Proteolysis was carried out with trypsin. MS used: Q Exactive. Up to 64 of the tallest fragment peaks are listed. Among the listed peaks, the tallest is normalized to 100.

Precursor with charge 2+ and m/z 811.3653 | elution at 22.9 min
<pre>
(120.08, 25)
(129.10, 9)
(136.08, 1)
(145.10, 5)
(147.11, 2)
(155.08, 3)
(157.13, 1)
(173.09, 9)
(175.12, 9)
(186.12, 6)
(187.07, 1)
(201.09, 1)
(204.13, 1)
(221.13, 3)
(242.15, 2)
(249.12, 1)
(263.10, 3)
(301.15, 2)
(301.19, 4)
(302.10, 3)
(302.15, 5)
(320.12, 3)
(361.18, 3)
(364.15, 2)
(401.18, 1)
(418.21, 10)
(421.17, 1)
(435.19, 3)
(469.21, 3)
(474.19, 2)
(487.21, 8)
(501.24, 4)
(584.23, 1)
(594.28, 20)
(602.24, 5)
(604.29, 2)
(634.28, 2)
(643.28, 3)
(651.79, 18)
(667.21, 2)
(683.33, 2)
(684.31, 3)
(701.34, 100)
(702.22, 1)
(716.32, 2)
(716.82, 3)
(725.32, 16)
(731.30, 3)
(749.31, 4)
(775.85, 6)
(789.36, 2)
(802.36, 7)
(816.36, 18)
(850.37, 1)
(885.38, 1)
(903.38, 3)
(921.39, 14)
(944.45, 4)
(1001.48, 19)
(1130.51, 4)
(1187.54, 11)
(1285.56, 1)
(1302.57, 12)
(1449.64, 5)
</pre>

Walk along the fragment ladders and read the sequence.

Precursor m/z = 811.3653, charge = 2+, neutral mass = 1620.716 Da.

y ladder as read from the C-terminus, with water plus a proton (19.018) as the base:
y1 175.12: +156.10 = R
y(n) 361.18: +186.06 = possibly W, or A + D, or E + G (order not shown)
y(n) 418.21: +57.03 = G
y(n) 604.29: +186.08 = W
y(n) 701.34: +97.05 = P
y(n) 816.36: +115.02 = D
y(n) 1001.48: +185.12 = possibly G + K (order not shown)
y(n) 1130.51: +129.03 = E
y(n) 1187.54: +57.03 = G
y(n) 1302.57: +115.03 = tentatively D
y(n) 1449.64: +147.07 = F
The gap from the last y ion to the whole peptide (MH+) is 172.08, which corresponds to possibly A + T (order not shown)

From the N-terminus, the b series, with one proton (1.007) as its origin:
b2 173.09: +172.08 = possibly A + T (order not shown)
b4 435.19: +262.10 = possibly D + F, or M + M (order not shown)
b(n) 921.39: +486.20 = a stretch of undetermined residues

These singly charged ions give only part of the sequence: <172.08>F<115.03>GE<185.12>DPWG<186.06>R.

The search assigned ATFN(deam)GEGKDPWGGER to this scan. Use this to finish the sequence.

172.08 = AT (calculated 172.085)
115.03 = N(deam) (calculated 115.027)
185.12 = GK (calculated 185.116)
186.06 = GE (calculated 186.064)
Total: 1620.717 Da calculated, 1620.716 Da from the precursor.

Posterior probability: 0.99
Matched peaks:
imm. F: 120.08
a2: 145.10
b2-H2O: 155.08
b2: 173.09
y1: 175.12
GK internal: 186.12
GE internal: 187.07
TF-CO internal: 221.13
TF internal: 249.12
FN(deam) internal: 263.10
GKD internal: 301.15
N(deam)GE internal: 302.10
b3-H2O: 302.15
FN(deam)G internal: 320.12
y3: 361.18
TFN(deam) internal: 364.15
y4-NH3: 401.18
y4: 418.21
TFN(deam)G internal: 421.17
b4: 435.19
b5-H2O: 474.19
y9++: 501.24
y11++: 594.28
y5: 604.29
y12++: 651.79
y6-H2O: 683.33
y6-NH3: 684.31
y6: 701.34
y13-H2O++: 716.32
y13-H2O++ isotope: 716.82
y13++: 725.32
y14++: 775.85
precursor-H2O++: 802.36
y7: 816.36
b9-H2O: 903.38
b9: 921.39
y9: 1001.48
y10: 1130.51
y11: 1187.54
y12: 1302.57
y13: 1449.64